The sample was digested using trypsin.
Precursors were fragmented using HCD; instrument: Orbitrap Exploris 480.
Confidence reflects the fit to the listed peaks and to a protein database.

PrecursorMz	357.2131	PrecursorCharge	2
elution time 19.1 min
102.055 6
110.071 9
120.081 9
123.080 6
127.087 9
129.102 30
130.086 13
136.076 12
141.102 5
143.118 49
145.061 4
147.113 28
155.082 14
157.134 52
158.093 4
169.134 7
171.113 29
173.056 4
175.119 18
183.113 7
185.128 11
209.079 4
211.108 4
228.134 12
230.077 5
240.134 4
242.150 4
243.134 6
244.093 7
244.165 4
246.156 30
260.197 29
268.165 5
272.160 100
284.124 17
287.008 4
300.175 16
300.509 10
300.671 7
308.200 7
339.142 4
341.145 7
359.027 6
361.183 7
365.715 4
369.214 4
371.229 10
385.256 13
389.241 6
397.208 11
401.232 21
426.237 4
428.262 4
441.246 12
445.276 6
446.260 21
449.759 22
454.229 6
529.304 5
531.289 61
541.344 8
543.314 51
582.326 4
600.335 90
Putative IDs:
1. LGPGELK (prob. 99%)
Mods: none
Calculated mass: 712.4119 Da
Cleavages seen: 6 of 6
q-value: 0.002
Neutral mass: 712.412 Da
Order not fixed by the main ion series: none
Assignments:
147.113	y1
260.197	y2
389.241	y3
446.260	y4
543.314	y5
272.160	y5++
600.335	y6
300.671	y6++
171.113	b2
268.165	b3
454.229	b5
129.102	y1-H2O
130.086	y1-NH3
371.229	y3-H2O
582.326	y6-H2O
143.118	a2
426.237	a5
127.087	int GP-CO
155.082	int GP
243.134	int EL
284.124	int PGE
341.145	int GPGE
397.208	int PGEL
102.055	imm E